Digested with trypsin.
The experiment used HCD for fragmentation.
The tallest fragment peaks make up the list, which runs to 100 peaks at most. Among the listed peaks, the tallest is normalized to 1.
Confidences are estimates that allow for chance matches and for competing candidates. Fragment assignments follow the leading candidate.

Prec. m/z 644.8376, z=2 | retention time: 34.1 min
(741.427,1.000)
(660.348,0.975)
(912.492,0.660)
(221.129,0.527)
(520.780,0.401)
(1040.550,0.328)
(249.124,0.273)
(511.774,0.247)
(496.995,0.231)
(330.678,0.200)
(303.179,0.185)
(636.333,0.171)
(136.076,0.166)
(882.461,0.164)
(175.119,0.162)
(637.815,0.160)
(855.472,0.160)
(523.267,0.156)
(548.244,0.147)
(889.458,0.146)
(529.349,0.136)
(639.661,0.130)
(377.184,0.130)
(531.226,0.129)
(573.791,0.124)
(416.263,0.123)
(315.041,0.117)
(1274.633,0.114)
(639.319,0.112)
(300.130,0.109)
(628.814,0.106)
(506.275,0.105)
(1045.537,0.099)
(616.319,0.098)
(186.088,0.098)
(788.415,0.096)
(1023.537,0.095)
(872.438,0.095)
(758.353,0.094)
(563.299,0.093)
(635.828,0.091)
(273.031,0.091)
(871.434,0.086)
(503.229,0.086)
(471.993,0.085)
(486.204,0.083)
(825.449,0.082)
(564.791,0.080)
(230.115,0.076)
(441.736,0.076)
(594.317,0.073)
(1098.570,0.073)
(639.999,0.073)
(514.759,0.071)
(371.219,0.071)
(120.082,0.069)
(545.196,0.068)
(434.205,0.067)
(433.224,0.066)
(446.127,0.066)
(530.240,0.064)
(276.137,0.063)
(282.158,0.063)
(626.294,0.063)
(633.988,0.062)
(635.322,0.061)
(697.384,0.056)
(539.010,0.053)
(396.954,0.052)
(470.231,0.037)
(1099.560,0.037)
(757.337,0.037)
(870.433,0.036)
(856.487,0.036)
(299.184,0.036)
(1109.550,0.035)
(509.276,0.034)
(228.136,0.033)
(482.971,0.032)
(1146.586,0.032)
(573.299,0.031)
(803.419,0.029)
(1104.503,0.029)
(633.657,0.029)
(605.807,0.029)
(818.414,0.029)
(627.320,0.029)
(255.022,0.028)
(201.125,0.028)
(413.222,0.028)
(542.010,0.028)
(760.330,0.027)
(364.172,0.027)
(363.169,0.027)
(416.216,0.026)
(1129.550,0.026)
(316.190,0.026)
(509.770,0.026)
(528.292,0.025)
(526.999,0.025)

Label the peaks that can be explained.
  120.082 F immonium
  175.119 y1
  186.088 internal QG
  221.129 a2
  249.124 b2
  276.137 internal FQ
  300.130 internal QGN
  303.179 y2
  371.219 y6^2
  377.184 b3
  416.263 y3
  434.205 b4
  511.774 y9-H2O^2
  520.780 y9^2
  529.349 y4
  530.240 b5-H2O
  531.226 b5-NH3
  548.244 b5
  594.317 y10^2
  635.828 precursor-H2O^2
  741.427 y6
  760.330 b7
  855.472 y7
  912.492 y8
  1040.550 y9

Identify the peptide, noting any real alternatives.
1. TFQGNPDLIQR (99%)